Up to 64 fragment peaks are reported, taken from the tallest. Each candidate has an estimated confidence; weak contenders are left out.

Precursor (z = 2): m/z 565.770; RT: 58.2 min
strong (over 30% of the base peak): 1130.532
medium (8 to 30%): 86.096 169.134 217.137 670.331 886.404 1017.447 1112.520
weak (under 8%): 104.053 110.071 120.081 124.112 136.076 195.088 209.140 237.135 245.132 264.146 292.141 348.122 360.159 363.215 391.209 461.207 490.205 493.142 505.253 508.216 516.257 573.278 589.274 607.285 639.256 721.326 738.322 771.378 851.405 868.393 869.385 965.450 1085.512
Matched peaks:
mz,ion
86.096,immonium L/I
104.053,immonium M
110.071,immonium H
120.081,immonium F
195.088,int. GH
209.140,int. HV-28
217.137,a2
237.135,int. HV
245.132,b2
292.141,int. PGH
348.122,int. MDT
360.159,b3
391.209,int. PGHV
461.207,b4
505.253,int. PGHVN
516.257,y4
573.278,y5
670.331,y6
771.378,y7
851.405,b8
868.393,y8-18
869.385,y8-17
886.404,y8
965.450,b9
1017.447,y9
1130.532,p
First choice: IMDTPGHVNF
Reliability: 99%
Calculated monoisotopic mass: 1129.5226 Da; Explained intensity: 84%; Backbone bonds with an ion: 8 of 9; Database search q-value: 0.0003; Taxon: Homo sapiens; Order not shown by the fragments: H7-V8

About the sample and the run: Derived from Homo sapiens. Digestion: none; peptides measured without protease treatment. The data come from Orbitrap Fusion.